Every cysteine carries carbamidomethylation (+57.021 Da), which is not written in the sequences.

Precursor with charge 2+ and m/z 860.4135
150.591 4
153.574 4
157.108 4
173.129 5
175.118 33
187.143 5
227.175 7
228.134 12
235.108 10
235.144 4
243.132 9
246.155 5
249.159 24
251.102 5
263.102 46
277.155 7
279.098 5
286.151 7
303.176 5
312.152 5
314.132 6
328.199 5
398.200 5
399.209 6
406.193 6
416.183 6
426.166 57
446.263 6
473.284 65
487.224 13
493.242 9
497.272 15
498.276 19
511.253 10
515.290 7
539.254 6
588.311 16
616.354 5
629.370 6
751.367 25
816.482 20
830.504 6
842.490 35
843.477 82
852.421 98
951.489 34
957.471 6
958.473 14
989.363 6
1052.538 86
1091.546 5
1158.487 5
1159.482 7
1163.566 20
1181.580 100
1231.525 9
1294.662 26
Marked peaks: 175.118 -> y1, 303.176 -> y2, 473.284 -> y4, 588.311 -> y5, 751.367 -> y6, 852.421 -> y7, 951.489 -> y8, 1052.538 -> y9, 1181.580 -> y10, 1294.662 -> y11, 263.102 -> b2, 426.166 -> b3, 539.254 -> b4, 157.108 -> y1-H2O, 286.151 -> y2-NH3, 1163.566 -> y10-H2O, 235.108 -> a2, 511.253 -> a4, 243.132 -> internal-IE, 249.159 -> internal-YI-CO, 251.102 -> internal-DY-CO, 277.155 -> internal-YI, 279.098 -> internal-DY
Top candidate: FDYIETVTYDGIQR
P(correct): 99%
Mods: none; Calculated mass: 1718.8152 Da; Bonds covered: 11 of 13; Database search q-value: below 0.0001; Protein match: Low-density lipoprotein receptor-related protein 2 (LRP2, P98164); Protein positions: 578-591; Observed mass: 1718.812 Da

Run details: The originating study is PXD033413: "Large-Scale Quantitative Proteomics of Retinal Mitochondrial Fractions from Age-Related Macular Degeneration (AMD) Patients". Derived from Homo sapiens. Conditions of this sample: material: retinal pigment epithelium, organelle-enriched fraction; clinical group: no AMD (Minnesota Grading System stage 1). The enzyme used for digestion was trypsin. The measurements were made on Orbitrap Fusion Lumos.